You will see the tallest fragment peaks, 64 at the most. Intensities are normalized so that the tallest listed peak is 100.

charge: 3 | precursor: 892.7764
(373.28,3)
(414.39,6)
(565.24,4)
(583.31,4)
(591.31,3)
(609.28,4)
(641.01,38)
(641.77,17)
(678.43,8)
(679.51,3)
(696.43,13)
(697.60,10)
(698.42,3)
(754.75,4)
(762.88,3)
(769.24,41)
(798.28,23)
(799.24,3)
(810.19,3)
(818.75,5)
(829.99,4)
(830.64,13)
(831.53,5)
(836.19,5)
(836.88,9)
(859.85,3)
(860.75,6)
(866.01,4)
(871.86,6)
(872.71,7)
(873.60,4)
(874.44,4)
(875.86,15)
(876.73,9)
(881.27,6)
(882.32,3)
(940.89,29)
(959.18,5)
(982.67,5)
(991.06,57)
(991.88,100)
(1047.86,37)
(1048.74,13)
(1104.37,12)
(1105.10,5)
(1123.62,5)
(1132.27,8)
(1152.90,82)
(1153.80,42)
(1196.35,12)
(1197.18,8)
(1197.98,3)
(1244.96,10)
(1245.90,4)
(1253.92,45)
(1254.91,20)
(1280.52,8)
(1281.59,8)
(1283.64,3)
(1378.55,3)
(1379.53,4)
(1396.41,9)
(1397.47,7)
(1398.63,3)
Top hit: AVDSPLITEDQNIPEGHM[+15.9949]ALDIGPK (0.99)
PTMs: oxidation on M18 | Formula: C115H186N30O41S | Calculated monoisotopic mass: 2675.3112 Da | Intensity explained: 47%
Annotated peaks: 373.28 is b4 | 414.39 is y4 | 565.24 is b6-H2O | 583.31 is b6 | 641.01 is y12²⁺ | 696.43 is b7 | 875.86 is y16²⁺ | 940.89 is y17²⁺ | 991.06 is y18²⁺ | 1047.86 is y19²⁺ | 1104.37 is y20²⁺ | 1152.90 is y21²⁺ | 1196.35 is y22²⁺ | 1244.96 is y23-H2O²⁺ or y23-NH3²⁺ | 1253.92 is y23²⁺ | 1280.52 is y12 | 1281.59 is y12 13C | 1283.64 is b12 | 1396.41 is b13 | 1397.47 is b13 13C

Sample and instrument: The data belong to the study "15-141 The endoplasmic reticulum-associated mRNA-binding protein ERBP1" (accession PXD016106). Biological source: Trypanosoma brucei. Enzymatic digestion was performed using trypsin. Acquisition details: instrument LTQ Orbitrap, fragmentation CID. The fragment scans are low resolution (about ±0.5 m/z).